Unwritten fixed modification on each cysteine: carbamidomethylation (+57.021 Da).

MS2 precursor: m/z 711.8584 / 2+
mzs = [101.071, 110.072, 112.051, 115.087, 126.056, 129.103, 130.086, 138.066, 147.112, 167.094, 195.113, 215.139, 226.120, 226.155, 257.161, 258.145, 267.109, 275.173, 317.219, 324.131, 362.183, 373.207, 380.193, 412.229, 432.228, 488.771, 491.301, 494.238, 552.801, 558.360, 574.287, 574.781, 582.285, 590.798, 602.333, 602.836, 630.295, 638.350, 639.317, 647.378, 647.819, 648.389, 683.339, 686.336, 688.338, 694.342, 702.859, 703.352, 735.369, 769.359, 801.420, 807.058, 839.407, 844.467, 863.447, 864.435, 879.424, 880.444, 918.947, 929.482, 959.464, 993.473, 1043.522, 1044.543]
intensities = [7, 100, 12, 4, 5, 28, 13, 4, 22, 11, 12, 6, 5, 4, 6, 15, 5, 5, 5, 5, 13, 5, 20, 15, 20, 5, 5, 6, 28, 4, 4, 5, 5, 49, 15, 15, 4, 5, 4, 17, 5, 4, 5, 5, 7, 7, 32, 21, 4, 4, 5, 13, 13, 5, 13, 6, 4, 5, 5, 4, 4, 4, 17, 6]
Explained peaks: y1 = 147.11, y2 = 275.17, y3 = 412.23, y5 = 688.34, y6 = 801.42, y7 = 929.48, y8 = 1043.52, y9++ = 590.80, b3 = 380.19, b4 = 494.24, b6 = 735.37, b9++ = 574.78, y1-H2O = 129.10, y1-NH3 = 130.09, y2-H2O = 257.16, y2-NH3 = 258.15, y9-NH3++ = 582.29, b3-H2O = 362.18, b7-H2O = 864.44, b8-H2O = 993.47, b10-NH3++ = 630.30, a2 = 215.14, prec-H2O++ = 702.86, prec-NH3++ = 703.35, int(EH) = 267.11, immonium Q = 101.07, immonium H = 110.07
Peptide call: ELHNQLFEHQK
Estimated probability: 0.99
PTMs: none
Precursor mass error: -2.0 ppm
Bonds covered: 8 of 10
Protein match: DNA excision repair protein ERCC-6-like (ERCC6L, Q2NKX8)
Location: 91-101
Taxon: Homo sapiens
Measured neutral mass: 1421.702 Da

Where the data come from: Source species: Homo sapiens. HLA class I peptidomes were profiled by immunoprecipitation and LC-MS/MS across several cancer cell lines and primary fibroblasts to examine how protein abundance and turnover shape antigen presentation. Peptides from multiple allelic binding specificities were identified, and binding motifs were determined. Recorded for this sample: material: cells; extract: HLA class I bound peptides (immunoprecipitation); fraction: SCX fraction 3. Fragmented by HCD.